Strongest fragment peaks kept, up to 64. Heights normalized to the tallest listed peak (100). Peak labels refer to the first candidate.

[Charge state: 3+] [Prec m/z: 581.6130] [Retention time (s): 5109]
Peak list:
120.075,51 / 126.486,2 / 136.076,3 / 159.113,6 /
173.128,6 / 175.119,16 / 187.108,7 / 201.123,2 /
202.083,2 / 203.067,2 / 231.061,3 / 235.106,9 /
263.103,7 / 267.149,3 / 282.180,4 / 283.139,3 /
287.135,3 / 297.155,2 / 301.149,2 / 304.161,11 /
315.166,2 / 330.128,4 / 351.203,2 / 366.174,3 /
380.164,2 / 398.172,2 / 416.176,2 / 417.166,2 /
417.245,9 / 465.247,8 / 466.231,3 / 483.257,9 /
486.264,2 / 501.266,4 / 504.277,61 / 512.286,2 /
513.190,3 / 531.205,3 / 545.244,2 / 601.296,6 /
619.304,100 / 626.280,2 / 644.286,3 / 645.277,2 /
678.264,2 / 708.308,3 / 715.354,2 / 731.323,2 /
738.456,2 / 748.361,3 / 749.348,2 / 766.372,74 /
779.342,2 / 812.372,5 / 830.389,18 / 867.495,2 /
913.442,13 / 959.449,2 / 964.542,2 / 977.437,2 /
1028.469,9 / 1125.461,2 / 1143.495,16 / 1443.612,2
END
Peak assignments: y1 = 175.12, y2 = 304.16, y3 = 417.25, y4 = 504.28, y5 = 619.30, y6 = 766.37, y7 = 913.44, y8 = 1028.47, y9 = 1143.50, b2 = 187.11, b6 = 501.27, b9 = 830.39, y2-NH3 = 287.14, y4-H2O = 486.26, y5-H2O = 601.30, y5-H2O++ = 301.15, y6-H2O = 748.36, y6-NH3 = 749.35, b3-H2O = 282.18, b6-H2O = 483.26, b9-H2O = 812.37, b10-H2O = 959.45, a2 = 159.11, int. SL-CO = 173.13, int. SL = 201.12, int. GGS = 202.08, int. DS = 203.07, int. DD = 231.06, int. DF-CO = 235.11, int. DF = 263.10, int. SLGG = 315.17, int. VDD = 330.13
Match: VSLGGSVDDFFDSLER (99%)
Modifications: none; Chemical formula: C76H115N19O28; Calculated monoisotopic mass: 1741.8159 Da; Error: +0.7 ppm; Matched intensity: 77%; Protein: Alpha-mannosidase (SMACR_00353, A0A8S8ZHH8); Position in protein: 525-540; Taxon: Sordaria macrospora; Observed mass: 1741.817 Da

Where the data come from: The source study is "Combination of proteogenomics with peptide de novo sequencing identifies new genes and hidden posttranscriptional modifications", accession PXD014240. The sample derives from Sordaria macrospora. Sample details: strain: R19027 (wild type); genotype: wild type; genome: PRJNA391581; material: mycelium; time: 7 days; medium: BMM liquid medium; method: trypsin digestion, pH 8. Enzyme: trypsin.